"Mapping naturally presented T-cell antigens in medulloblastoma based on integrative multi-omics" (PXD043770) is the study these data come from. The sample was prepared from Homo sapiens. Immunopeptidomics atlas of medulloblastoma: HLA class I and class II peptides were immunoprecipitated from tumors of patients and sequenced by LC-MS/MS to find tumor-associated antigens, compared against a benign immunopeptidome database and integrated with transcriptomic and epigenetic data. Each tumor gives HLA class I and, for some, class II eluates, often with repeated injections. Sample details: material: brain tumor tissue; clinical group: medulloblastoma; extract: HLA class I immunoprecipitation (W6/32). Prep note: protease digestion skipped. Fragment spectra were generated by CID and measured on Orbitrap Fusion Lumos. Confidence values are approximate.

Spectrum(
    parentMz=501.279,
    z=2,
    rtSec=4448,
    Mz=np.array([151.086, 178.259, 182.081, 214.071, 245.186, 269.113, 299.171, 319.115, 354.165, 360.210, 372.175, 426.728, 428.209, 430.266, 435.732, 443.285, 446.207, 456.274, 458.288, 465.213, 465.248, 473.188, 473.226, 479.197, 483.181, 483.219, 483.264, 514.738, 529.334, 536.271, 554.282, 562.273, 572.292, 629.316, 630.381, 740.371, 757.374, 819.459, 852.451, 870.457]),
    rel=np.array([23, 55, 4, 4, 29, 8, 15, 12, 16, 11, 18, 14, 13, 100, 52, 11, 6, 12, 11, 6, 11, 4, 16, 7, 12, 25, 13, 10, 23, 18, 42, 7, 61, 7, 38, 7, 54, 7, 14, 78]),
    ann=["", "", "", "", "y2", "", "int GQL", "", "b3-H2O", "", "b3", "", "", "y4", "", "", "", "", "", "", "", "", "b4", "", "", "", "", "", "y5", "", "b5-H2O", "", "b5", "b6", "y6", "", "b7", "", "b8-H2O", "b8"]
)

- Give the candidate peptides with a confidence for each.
  EEITVGQLI
Estimated probability: 99%
Not ruled out: none in contention